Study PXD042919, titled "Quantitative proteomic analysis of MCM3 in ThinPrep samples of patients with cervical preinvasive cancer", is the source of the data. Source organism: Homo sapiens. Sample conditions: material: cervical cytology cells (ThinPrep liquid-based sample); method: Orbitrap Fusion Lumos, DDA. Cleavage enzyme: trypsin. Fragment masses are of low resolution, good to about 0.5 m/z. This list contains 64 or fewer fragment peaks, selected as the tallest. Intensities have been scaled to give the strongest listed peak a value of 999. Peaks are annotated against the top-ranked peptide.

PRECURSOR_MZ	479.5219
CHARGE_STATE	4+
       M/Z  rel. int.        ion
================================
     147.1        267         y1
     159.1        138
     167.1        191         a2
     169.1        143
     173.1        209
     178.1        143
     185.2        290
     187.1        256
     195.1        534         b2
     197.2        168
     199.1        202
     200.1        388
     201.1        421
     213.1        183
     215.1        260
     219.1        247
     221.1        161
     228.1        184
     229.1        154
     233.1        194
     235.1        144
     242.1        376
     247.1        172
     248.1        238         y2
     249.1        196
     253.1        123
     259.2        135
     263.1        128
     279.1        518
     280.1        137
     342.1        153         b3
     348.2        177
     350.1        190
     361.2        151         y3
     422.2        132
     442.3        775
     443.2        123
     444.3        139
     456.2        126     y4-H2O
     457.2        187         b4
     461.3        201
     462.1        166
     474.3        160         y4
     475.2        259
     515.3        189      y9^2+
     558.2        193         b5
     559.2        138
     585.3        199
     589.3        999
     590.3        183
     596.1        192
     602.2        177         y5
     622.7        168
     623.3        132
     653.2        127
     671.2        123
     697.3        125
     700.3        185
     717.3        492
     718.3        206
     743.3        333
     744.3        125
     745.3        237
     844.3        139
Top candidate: GHFDTLSKGELKQLLTK
Probability: 99%
Mods: none
Intensity explained: 18%
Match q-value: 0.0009
Taxon: Homo sapiens
Neutral mass: 1914.058 Da